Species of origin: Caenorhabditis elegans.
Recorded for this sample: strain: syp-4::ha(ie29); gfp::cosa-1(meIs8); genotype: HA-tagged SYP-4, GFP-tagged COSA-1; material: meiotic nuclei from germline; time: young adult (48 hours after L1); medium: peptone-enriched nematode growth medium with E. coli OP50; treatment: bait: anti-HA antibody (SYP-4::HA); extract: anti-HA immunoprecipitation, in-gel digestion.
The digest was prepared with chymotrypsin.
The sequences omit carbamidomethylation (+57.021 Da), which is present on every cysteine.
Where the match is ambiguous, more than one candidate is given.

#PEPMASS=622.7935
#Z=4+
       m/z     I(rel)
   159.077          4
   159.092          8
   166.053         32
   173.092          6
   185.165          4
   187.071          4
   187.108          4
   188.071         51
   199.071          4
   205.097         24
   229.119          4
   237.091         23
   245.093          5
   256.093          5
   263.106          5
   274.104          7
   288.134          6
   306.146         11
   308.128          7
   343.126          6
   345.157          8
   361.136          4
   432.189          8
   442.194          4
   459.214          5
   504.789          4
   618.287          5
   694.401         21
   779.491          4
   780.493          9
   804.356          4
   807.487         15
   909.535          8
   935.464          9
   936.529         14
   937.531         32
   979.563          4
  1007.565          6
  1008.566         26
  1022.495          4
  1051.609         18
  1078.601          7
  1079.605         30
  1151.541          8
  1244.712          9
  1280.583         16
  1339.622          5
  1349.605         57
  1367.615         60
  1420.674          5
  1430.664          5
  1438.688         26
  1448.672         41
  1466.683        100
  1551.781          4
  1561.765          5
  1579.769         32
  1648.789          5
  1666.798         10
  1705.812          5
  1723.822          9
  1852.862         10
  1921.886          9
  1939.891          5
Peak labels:
205.097,y_1
306.146,y_2
459.214,b_4
935.464,b_9
1022.495,b_10
1151.541,b_11
1280.583,b_12
1367.615,b_13
1466.683,b_14
1579.769,b_15
1666.798,b_16
1723.822,b_17
1852.862,b_18
618.287,b_18+++
1939.891,b_19
288.134,y_2-H2O
345.157,y_3-H2O
432.189,y_4-H2O
804.356,y_8-H2O
1349.605,b_13-H2O
1448.672,b_14-H2O
1561.765,b_15-H2O
1648.789,b_16-H2O
1705.812,b_17-H2O
1921.886,b_19-H2O
1339.622,a_13
1438.688,a_14
1551.781,a_15
159.077,int. GT
187.071,int. GE
187.108,int. SV
256.093,int. SGE-H2O
274.104,int. SGE
361.136,int. SGES
159.092,Imm-W
Possible identities:
- RCAAKGGPHSEESVISGESVSGTW, probability 0.99
Molecular formula: C103H162N32O38S
Precursor mass error: +0.0 ppm
Explained intensity: 59%
Bonds covered: 14 of 23
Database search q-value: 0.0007
Protein: Vitelline membrane outer layer protein 1 (CELE_Y57G11A.2, G5EBG1)
Taxon: Caenorhabditis elegans
Measured neutral mass: 2487.145 Da
Residues whose order the peaks leave open: R1-A4, K5-H9, V20-G22